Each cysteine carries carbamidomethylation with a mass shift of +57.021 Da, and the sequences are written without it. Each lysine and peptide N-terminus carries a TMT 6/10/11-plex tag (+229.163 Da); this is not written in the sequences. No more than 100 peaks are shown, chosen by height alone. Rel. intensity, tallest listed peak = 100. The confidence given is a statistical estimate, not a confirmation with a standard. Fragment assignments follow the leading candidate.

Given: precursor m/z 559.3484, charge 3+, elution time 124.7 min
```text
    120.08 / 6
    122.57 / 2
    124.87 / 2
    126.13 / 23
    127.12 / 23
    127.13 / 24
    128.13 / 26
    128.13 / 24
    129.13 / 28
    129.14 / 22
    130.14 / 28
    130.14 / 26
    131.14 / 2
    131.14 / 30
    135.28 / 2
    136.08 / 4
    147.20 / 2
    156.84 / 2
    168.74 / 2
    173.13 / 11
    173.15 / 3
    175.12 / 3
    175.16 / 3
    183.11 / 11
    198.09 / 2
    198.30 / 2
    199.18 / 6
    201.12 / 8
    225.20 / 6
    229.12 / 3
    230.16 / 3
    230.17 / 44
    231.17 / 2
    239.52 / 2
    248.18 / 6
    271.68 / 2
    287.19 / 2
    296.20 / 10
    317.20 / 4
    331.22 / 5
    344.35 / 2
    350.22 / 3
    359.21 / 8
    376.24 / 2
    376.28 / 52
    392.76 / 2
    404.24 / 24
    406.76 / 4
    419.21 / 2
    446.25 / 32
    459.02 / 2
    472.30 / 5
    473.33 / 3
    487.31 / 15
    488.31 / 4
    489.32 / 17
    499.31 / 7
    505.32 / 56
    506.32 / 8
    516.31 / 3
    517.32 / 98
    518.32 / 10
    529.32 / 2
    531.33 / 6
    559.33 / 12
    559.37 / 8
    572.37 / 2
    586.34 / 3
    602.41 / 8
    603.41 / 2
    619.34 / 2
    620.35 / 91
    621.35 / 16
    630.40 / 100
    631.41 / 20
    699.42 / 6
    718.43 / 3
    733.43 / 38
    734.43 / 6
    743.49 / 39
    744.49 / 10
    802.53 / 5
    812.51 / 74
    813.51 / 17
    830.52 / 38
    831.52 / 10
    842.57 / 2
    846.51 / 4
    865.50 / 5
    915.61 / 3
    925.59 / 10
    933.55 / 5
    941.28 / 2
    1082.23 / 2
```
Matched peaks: 126.13 is reporter | 127.12 is reporter | 127.13 is reporter | 128.13 is reporter | 128.13 is reporter | 129.13 is reporter | 129.14 is reporter | 130.14 is reporter | 130.14 is reporter | 131.14 is reporter | 131.14 is reporter | 173.13 is int. SI-28 | 183.11 is int. SI-18 | 201.12 is int. SI | 229.12 is int. ID | 230.17 is intact tag | 231.17 is intact tag M+1 | 317.20 is b1 | 376.24 is a2 | 376.28 is y1 | 404.24 is b2 | 487.31 is y2-18 | 488.31 is y2-18 M+1 | 489.32 is a3 | 499.31 is b3-18 | 505.32 is y2 | 506.32 is y2 M+1 | 517.32 is b3 | 518.32 is b3 M+1 | 602.41 is a4 | 603.41 is a4 M+1 | 620.35 is y3 | 621.35 is y3 M+1 | 630.40 is b4 | 631.41 is b4 M+1 | 733.43 is y4 | 734.43 is y4 M+1 | 743.49 is b5 | 744.49 is b5 M+1 | 802.53 is a6 | 812.51 is b6-18 | 813.51 is b6-18 M+1 | 830.52 is b6 | 831.52 is b6 M+1 | 846.51 is y5 | 925.59 is b7-18 | 933.55 is y6
Ranked matches:
  SSILLSLIDEK, 0.99
PTMs: only the fixed ones
Molecular formula: C70[13C]8H136N14[15N]2O23
Source protein: Sacsin (Sacs, Q9JLC8)
Location: 2187-2197
Taxon: Mus musculus

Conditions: Sample origin: Mus musculus. Sample details: material: spinal cord, Triton X-100 insoluble fraction; extract: 0.5% Triton X-100 insoluble fraction. The proteins had been digested by trypsin. Note that the instrument was Orbitrap Fusion Lumos.